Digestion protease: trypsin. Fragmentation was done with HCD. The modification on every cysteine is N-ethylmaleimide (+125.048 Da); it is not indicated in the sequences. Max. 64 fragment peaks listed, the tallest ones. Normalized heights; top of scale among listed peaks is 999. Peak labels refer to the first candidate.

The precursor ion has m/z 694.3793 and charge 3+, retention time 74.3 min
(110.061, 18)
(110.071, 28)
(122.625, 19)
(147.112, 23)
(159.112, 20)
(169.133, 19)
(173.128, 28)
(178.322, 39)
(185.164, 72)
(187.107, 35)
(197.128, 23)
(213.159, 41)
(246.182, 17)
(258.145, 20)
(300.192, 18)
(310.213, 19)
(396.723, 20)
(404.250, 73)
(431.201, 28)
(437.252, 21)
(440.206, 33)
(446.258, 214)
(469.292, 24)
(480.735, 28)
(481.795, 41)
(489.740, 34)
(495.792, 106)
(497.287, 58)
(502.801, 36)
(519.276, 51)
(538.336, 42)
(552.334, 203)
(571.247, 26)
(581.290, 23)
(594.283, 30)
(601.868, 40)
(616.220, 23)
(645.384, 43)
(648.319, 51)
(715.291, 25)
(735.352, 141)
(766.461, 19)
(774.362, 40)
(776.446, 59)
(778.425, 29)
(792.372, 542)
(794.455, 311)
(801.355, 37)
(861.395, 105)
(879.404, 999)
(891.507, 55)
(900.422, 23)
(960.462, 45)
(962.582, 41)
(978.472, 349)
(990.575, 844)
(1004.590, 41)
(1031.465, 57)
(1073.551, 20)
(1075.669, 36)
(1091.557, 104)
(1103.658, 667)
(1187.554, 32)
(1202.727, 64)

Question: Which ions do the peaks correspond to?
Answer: {"y1 +K": 147.112, "y2 +V": 246.182, "y4 +GT": 404.250, "y5 +D": 519.276, "y6 +E": 648.319, "y7 +S": 735.352, "y8 +G": 792.372, "y9 +S": 879.404, "y9^2": 440.206, "y10 +V": 978.472, "y10^2": 489.740, "y11 +L": 1091.557, "b2 +VI": 213.159, "b4 +FH": 497.287, "b7 +PSL": 794.455, "b8 +P": 891.507, "b8^2": 446.258, "b9 +V": 990.575, "b9^2": 495.792, "b10 +L": 1103.658, "b10^2": 552.334, "b11 +V": 1202.727, "b11^2": 601.868, "b12^2 +S": 645.384, "y8-H2O": 774.362, "y9-H2O": 861.395, "y9-H2O^2": 431.201, "y10-H2O": 960.462, "y10-H2O^2": 480.735, "y11-H2O": 1073.551, "b7-H2O": 776.446, "b8-H2O^2": 437.252, "a2": 185.164, "a4": 469.292, "a7": 766.461, "a9": 962.582, "a10": 1075.669, "internal-VS-CO": 159.112, "internal-PV-CO": 169.133, "internal-VS": 187.107, "internal-PV": 197.128, "internal-GTV": 258.145, "internal-LVS": 300.192, "internal-LPV": 310.213, "H immonium": 110.071}

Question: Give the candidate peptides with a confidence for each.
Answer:
1) VIFHPSLPVLVSGSEDGTVK - confident, 99%

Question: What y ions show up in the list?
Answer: y1, y2, y4, y5, y6, y7, y8, y9, y10 and y11.

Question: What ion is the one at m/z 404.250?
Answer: m/z 404.250 = y4; the last 4 residues (GTVK), charge 1+.

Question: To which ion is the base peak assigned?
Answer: The m/z 879.404 peak is y9, meaning the last 9 residues (SGSEDGTVK), charge 1+.

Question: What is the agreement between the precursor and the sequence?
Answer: -2.1 ppm, based on a calculated m/z of 694.3808.